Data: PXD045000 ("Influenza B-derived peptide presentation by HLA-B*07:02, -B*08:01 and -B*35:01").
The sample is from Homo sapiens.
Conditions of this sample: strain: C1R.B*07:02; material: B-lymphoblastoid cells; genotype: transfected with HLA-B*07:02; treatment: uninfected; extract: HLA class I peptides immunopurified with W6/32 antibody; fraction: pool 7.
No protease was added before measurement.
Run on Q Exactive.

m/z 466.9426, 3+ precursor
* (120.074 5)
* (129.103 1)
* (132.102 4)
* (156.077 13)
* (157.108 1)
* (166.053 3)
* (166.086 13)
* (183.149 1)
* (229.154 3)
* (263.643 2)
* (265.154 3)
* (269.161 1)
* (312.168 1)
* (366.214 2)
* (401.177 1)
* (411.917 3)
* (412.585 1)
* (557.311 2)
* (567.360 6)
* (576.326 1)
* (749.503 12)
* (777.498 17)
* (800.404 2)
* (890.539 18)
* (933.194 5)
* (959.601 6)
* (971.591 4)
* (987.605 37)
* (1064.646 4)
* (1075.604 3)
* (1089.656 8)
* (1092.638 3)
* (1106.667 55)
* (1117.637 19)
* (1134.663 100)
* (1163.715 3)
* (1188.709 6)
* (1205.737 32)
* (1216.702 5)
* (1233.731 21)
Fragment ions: y1 +F (166.086) | y2 +V (265.154) | b8 (890.539) | b9 +P (987.605) | b10 +F (1134.663) | b11 +V (1233.731) | b10-NH3 (1117.637) | b11-NH3 (1216.702) | a9 (959.601) | a10 (1106.667) | a11 (1205.737)
Ranking:
* RPRGRAVPPFVF 0.90
Modified residues: none
Chemical formula: C66H103N21O13
Theoretical neutral mass: 1397.8044 Da
Explained intensity: 73%
Source protein: Tumor suppressor candidate 2 (TUSC2, O75896)
Position in protein: 34-45
Taxon: Homo sapiens